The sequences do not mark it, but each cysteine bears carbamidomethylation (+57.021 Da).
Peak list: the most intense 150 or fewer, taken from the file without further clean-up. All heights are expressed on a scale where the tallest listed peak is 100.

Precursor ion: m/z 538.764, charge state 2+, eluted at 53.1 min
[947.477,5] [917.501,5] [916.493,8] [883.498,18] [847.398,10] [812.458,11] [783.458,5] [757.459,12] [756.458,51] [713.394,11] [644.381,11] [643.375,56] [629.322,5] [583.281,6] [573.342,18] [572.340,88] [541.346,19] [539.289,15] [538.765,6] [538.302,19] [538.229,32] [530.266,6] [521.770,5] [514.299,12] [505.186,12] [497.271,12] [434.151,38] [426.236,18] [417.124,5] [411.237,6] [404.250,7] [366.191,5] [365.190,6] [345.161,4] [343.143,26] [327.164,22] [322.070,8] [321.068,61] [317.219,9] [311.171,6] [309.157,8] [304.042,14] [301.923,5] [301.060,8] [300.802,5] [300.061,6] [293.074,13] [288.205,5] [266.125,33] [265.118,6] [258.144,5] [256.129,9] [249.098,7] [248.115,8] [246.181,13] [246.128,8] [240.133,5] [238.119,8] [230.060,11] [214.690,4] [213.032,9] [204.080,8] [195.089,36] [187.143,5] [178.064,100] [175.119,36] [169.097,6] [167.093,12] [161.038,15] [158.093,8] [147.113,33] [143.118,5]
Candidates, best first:
1) CCLAPASAVK, near certain, 99%
Molecular formula: C44H77N13O14S2
Calculated monoisotopic mass: 1075.5154 Da
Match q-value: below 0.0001
Organism: Rattus norvegicus
Observed mass: 1075.513 Da
Stretches of unproven order: P5-A6
Peak annotations:
  147.113 y1
  246.181 y2
  317.219 y3
  404.250 y4
  572.340 y6
  643.375 y7
  756.458 y8
  916.493 y9
  321.068 b2
  434.151 b3
  505.186 b4
  293.074 a2
  538.765 precursor 2+
  238.119 int(PAS-H2O)
  240.133 int(APA)
  256.129 int(PAS)
  258.144 int(SAV)
  327.164 int(APAS)
  345.161 int(CLA)
  426.236 int(PASAV)
  322.070 b2 13C
  573.342 y6 13C
  644.381 y7 13C
  757.459 y8 13C
  917.501 y9 13C

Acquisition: Taxonomy: Rattus norvegicus. Sample conditions: strain: Sprague-Dawley; material: liver; treatment: none (standard diet alone); dose: 0 mg/kg body weight; medium: standard diet; time: 12 weeks. Peptides were generated by digestion with trypsin. Acquired on Q Exactive with HCD.